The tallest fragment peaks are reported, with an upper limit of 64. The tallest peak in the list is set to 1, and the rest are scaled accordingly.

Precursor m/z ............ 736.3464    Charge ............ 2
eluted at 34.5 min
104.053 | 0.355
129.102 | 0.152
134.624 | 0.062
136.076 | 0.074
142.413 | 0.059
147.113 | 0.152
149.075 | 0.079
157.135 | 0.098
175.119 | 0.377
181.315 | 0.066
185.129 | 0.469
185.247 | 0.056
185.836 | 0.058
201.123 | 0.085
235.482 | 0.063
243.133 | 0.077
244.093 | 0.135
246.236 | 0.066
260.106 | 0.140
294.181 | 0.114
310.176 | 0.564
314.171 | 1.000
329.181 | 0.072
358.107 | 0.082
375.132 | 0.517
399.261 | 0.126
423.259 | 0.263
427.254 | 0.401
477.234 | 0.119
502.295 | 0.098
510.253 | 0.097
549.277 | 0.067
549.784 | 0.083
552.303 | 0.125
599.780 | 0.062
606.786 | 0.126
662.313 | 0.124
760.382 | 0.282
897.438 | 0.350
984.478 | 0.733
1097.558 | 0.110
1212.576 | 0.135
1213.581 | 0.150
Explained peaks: y1 at 175.119, y4 at 502.295, y6 at 760.382, y7 at 897.438, y8 at 984.478, y9 at 1097.558, y9(2+) at 549.277, y10 at 1212.576, y10(2+) at 606.786, b2 at 260.106, b3 at 375.132, y11-17(2+) at 662.313, b3-17 at 358.107, internal IS at 201.123, internal QD at 244.093, imm M at 104.053, y10 13C at 1213.581
Top candidate: MQDISHEEVIDR (confidence 99%)
Elemental formula: C60H98N18O23S
Mass error: +0.6 ppm
Share of listed intensity explained: 46%
Bond coverage: 7 of 11
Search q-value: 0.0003
Observed mass: 1470.678 Da

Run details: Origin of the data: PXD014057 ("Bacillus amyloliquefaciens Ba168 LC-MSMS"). The material is from Bacillus amyloliquefaciens. Shotgun proteomic profiling of the secreted proteins of the biocontrol strain Bacillus amyloliquefaciens Ba168 to identify antimicrobial proteins active against apple blue mold (Penicillium expansum). A single culture supernatant protein sample was analysed; no comparative groups. Sample conditions: strain: Ba168 (CGMCC 6462); material: culture supernatant proteins; medium: inorganic nitrogen medium (glucose, ammonium sulfate); time: 72 h; extract: ammonium sulfate precipitate, tryptic digest. Protease: trypsin. Data were collected on Q Exactive.